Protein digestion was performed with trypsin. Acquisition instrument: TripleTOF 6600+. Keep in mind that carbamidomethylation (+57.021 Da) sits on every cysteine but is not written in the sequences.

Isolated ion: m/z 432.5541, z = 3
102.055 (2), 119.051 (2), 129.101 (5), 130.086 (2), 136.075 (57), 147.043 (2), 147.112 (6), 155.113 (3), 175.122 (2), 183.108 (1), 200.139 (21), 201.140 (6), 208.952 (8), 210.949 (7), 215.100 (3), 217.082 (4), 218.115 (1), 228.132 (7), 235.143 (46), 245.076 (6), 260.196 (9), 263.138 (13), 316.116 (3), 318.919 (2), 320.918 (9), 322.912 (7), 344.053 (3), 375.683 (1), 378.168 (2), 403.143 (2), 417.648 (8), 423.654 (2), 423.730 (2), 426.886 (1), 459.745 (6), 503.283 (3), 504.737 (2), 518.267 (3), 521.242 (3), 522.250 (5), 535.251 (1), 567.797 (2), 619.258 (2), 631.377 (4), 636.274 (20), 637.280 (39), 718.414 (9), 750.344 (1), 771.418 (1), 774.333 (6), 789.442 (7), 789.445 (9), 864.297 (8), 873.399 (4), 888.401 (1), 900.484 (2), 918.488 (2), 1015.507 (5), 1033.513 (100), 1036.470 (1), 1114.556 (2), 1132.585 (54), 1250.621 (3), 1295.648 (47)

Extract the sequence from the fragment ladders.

In neutral form, the 3+ precursor at m/z 432.5541 has a mass of 1294.640 Da.

Stepping through the y ions from the C-terminus, beginning from water plus a proton (19.018):
y1 147.112: +128.094 = K
y2 260.196: +113.084 = L/I
y4 503.283: +243.087 = a gap, perhaps D + Q, or E + N, or G + W
y5 631.377: +128.094 = K
y6 718.414: +87.037 = S
y7 789.445: +71.031 = A
y8 918.488: +129.043 = E
y9 1033.513: +115.025 = D
y10 1132.585: +99.072 = V
Step from the final y ion to the whole peptide (MH+): 163.06 = Y

b ions: N-terminus first, starting mass one proton (1.007):
b2 263.138: +262.131 = a gap, perhaps V + Y
b3 378.168: +115.030 = D
b? 1036.470: +658.302 = an unresolved gap
Interval from the last b ion to the full peptide (MH+ less H2O): 241.17 = a gap, perhaps K + L/I

What the steps support is YVDEASK[gap 243.087]LK; they leave the rest open. Read L as L or I.

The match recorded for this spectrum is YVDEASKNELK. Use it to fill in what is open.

243.087 Da is NE, whose residues add up to 243.086.
Peptide mass: 1294.640 Da (calculated).

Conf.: firm
Annotated peaks: 102.055 immonium E; 129.101 y1-H2O; 130.086 y1-NH3; 136.075 immonium Y; 147.112 y1; 215.100 VD internal; 217.082 DE-CO internal; 235.143 a2; 245.076 DE internal; 260.196 y2; 263.138 b2; 316.116 DEA internal; 378.168 b3; 403.143 DEAS internal; 426.886 prec-NH3^3; 459.745 y8^2; 503.283 y4; 631.377 y5; 718.414 y6; 789.445 y7; 900.484 y8-H2O; 918.488 y8; 1015.507 y9-H2O; 1033.513 y9; 1036.470 b9; 1114.556 y10-H2O; 1132.585 y10; 1295.648 prec